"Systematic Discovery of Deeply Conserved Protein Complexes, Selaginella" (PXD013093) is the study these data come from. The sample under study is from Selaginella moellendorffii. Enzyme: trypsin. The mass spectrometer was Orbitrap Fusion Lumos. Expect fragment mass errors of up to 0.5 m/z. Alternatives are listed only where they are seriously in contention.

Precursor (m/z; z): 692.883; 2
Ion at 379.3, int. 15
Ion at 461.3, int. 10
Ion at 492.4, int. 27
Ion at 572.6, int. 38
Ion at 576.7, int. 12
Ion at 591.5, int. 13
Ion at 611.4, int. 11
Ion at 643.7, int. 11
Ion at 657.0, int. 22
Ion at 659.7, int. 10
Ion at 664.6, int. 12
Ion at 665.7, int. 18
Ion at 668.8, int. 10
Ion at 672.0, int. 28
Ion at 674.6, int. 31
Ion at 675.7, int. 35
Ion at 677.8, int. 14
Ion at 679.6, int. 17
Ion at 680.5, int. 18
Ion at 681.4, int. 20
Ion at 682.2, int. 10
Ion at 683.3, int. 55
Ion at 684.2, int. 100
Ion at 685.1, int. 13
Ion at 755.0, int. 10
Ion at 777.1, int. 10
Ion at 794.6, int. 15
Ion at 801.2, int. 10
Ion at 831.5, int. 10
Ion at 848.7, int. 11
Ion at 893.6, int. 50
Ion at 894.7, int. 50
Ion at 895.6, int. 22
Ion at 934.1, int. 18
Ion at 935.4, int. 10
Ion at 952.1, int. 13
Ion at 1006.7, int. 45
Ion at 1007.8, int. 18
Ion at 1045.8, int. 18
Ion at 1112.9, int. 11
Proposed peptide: AGLHIVEQSLW[+3.9949]K, probability 85%; else other, probability 15%
PTMs: oxidation to kynurenine on W11; Calculated monoisotopic mass: 1383.7510 Da; Matched intensity: 38%; Cleavages seen: 5 of 11; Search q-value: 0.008; Observed mass: 1383.751 Da
Matched peaks:
* 794.6 = y6+
* 893.6 = y7+
* 1006.7 = y8+
* 572.6 = y9++
* 379.3 = b4+
* 492.4 = b5+
* 591.5 = b6+
* 848.7 = b8+
* 684.2 = prec-H2O++
* 1007.8 = y8+ 13C